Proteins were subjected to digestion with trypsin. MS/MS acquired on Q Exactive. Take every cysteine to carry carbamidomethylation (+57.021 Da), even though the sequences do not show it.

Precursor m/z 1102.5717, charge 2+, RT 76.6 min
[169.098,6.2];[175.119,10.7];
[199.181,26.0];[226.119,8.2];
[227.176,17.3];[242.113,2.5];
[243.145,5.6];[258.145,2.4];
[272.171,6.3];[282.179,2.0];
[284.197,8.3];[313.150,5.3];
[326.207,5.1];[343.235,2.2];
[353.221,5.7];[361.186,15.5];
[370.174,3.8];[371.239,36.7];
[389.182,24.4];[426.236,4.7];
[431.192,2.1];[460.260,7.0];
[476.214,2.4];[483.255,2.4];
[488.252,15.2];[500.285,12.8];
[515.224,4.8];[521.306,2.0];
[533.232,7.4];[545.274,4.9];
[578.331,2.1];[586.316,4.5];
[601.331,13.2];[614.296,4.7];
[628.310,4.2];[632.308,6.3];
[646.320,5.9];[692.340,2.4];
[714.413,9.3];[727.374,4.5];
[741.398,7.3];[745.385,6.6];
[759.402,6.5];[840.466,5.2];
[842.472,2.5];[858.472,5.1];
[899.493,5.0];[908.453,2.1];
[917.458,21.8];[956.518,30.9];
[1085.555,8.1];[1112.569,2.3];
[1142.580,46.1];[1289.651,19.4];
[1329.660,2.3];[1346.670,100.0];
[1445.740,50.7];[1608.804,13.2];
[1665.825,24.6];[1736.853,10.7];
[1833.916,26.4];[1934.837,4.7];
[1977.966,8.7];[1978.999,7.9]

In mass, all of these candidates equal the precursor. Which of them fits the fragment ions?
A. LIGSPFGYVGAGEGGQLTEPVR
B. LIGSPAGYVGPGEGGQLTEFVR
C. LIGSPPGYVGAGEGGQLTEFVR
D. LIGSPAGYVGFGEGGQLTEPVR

Pick D, LIGSPAGYVGFGEGGQLTEPVR.

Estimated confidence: firm
Ions assigned: int(PA) (169.10), y1 (175.12), a2 (199.18), int(PAG) (226.12), b2 (227.18), int(GSP) (242.11), int(IGS) (258.15), b3 (284.20), int(GSPA) (313.15), b4-H2O (353.22), int(VGFG) (361.19), y3 (371.24), int(PAGY) (389.18), y4-NH3 (483.26), int(PAGYV) (488.25), y4 (500.29), b6-H2O (521.31), int(PAGYVG) (545.27), b7-H2O (578.33), y5 (601.33), y6 (714.41), b8-H2O (741.40), b8 (759.40), b9-H2O (840.47), y7 (842.47), b9 (858.47), y8 (899.49), y18-H2O^2 (908.45), y18^2 (917.46), y9 (956.52), y10 (1085.56), y11 (1142.58), y12 (1289.65), y13 (1346.67), y14 (1445.74), y15 (1608.80), y16 (1665.83), y17 (1736.85), b19 (1833.92), y20 (1977.97)